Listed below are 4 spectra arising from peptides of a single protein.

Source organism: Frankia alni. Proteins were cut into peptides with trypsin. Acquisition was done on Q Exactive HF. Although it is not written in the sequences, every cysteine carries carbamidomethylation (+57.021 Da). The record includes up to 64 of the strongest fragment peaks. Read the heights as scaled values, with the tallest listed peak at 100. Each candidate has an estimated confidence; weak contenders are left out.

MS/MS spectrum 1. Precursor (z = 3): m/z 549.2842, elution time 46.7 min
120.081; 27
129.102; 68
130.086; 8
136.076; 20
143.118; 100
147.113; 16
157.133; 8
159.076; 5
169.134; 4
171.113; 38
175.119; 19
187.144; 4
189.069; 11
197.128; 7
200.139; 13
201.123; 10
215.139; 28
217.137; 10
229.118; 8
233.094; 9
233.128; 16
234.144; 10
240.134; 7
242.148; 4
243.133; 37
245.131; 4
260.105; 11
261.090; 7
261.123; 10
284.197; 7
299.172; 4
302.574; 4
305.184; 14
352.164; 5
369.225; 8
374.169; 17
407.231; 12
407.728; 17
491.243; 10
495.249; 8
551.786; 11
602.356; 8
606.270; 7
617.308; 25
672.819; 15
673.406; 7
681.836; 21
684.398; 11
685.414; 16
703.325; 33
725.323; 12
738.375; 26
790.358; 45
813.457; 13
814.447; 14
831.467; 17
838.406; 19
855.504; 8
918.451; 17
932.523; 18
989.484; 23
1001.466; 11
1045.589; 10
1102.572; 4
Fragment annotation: 129.102 -> y1-H2O; 130.086 -> y1-NH3; 143.118 -> a2; 147.113 -> y1; 159.076 -> int AS; 171.113 -> b2; 200.139 -> int AK; 215.139 -> int IE-CO; 217.137 -> int ML-CO; 233.094 -> int EM-CO; 234.144 -> y2; 243.133 -> int IE; 245.131 -> int ML; 261.090 -> int EM; 284.197 -> b3; 305.184 -> y3; 352.164 -> y7++; 491.243 -> y5; 495.249 -> y10++; 551.786 -> y11++; 606.270 -> y6; 617.308 -> y12++; 672.819 -> y13-H2O++; 681.836 -> y13++; 703.325 -> y7; 738.375 -> y14++; 790.358 -> y8; 918.451 -> y9; 989.484 -> y10; 1102.572 -> y11
Best candidate: GIIEMLAKSPDADASK [90%]

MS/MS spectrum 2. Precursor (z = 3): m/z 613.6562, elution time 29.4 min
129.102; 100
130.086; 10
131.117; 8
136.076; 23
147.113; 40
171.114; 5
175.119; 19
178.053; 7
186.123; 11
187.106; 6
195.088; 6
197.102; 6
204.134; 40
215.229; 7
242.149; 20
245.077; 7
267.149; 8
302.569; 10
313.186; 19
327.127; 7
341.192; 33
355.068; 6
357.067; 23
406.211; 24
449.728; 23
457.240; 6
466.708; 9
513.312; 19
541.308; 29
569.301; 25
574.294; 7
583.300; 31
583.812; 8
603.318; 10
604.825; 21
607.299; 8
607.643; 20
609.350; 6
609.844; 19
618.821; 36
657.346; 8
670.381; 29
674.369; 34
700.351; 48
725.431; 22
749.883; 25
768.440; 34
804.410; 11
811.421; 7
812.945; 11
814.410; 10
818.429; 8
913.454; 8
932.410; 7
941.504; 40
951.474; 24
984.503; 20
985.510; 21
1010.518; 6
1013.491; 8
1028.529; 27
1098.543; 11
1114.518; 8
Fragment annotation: 129.102 -> y1-H2O; 130.086 -> y1-NH3; 136.076 -> imm Y; 147.113 -> y1; 186.123 -> y2-H2O; 187.106 -> y2-NH3; 195.088 -> int HG; 197.102 -> b2-NH3; 204.134 -> y2; 341.192 -> y3; 406.211 -> y7++; 449.728 -> y8++; 513.312 -> a5; 541.308 -> b5; 574.294 -> b11-H2O++; 583.300 -> b11++; 603.318 -> y5; 607.643 -> parent-H2O+++; 618.821 -> b12++; 657.346 -> y6-NH3; 674.369 -> y6; 700.351 -> b13++; 725.431 -> b7; 749.883 -> b14++; 804.410 -> y15-H2O++; 811.421 -> y7; 818.429 -> b15++; 941.504 -> b9; 1010.518 -> b10-H2O; 1013.491 -> y9; 1028.529 -> b10; 1114.518 -> y10
Best candidate: GRLVDAITDSHAYVHGK [99%]

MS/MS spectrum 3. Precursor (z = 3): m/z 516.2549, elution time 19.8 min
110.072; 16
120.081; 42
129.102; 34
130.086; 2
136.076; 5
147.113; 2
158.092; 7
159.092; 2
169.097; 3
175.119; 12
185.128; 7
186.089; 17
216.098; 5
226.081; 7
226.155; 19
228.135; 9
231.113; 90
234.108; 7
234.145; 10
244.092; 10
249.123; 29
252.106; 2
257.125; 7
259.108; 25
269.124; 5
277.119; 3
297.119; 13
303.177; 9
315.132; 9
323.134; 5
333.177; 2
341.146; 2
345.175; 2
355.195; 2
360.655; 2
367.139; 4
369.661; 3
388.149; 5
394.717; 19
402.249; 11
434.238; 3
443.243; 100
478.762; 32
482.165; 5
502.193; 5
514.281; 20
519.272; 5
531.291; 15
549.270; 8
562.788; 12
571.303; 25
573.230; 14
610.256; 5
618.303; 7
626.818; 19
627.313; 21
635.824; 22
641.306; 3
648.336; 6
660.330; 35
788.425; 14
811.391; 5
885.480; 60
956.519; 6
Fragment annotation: 120.081 -> imm F; 158.092 -> y1-NH3; 169.097 -> int AP; 175.119 -> y1; 186.089 -> int NA; 216.098 -> int EN-CO; 226.081 -> int EN-H2O; 226.155 -> int PK; 228.135 -> int VQ; 244.092 -> int EN; 249.123 -> a2; 257.125 -> int NAA; 259.108 -> b2-H2O; 277.119 -> b2; 297.119 -> int ENA-H2O; 303.177 -> y2; 315.132 -> int ENA; 388.149 -> b3-H2O; 394.717 -> y6++; 402.249 -> y3; 434.238 -> y7-H2O++; 443.243 -> y7++; 478.762 -> y8++; 502.193 -> b4-H2O; 514.281 -> y9++; 531.291 -> y4; 562.788 -> y10-NH3++; 571.303 -> y10++; 573.230 -> b5-H2O; 626.818 -> y11-H2O++; 627.313 -> y11-NH3++; 635.824 -> y11++; 660.330 -> y5; 788.425 -> y6; 885.480 -> y7; 956.519 -> y8
Best candidate: EFENAAPKEEVQR [99%]

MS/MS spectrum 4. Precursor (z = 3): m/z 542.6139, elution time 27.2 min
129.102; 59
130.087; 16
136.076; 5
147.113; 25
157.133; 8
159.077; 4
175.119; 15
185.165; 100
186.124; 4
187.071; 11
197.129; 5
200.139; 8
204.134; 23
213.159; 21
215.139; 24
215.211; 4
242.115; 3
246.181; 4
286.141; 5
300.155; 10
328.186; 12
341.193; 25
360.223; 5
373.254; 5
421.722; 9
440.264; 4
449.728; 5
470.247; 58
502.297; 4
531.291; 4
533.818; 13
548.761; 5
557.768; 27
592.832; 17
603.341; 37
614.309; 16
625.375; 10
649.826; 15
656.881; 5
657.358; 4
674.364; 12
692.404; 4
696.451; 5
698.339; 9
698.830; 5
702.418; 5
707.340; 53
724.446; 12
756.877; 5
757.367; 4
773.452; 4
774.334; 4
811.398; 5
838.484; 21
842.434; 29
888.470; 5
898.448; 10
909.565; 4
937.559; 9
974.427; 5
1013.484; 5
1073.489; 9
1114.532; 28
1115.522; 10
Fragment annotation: 129.102 -> y1-H2O; 130.087 -> y1-NH3; 136.076 -> imm Y; 147.113 -> y1; 159.077 -> int DA-CO; 185.165 -> a2; 186.124 -> y2-H2O; 187.071 -> int DA; 197.129 -> int IT-H2O; 204.134 -> y2; 213.159 -> b2; 215.139 -> int IT; 286.141 -> int VDA; 300.155 -> int DAI; 328.186 -> b3; 341.193 -> y3; 440.264 -> y4; 449.728 -> y8++; 548.761 -> y10-H2O++; 557.768 -> y10++; 614.309 -> y11++; 649.826 -> y12++; 674.364 -> y6; 698.339 -> y13-H2O++; 698.830 -> y13-NH3++; 707.340 -> y13++; 756.877 -> y14++; 898.448 -> y8; 1013.484 -> y9; 1114.532 -> y10
Best candidate: LVDAITDSHAYVHGK [99%]

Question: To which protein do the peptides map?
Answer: Nitrogenase molybdenum-iron protein beta chain (nifK, Q0RAV6).

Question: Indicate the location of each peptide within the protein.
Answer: EFENAAPKEEVQR (36-48), GIIEMLAKSPDADASK (209-224), GRLVDAITDSHAYVHGK (358-374), LVDAITDSHAYVHGK (360-374).

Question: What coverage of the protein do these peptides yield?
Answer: A total of 46 of 520 residues (9%).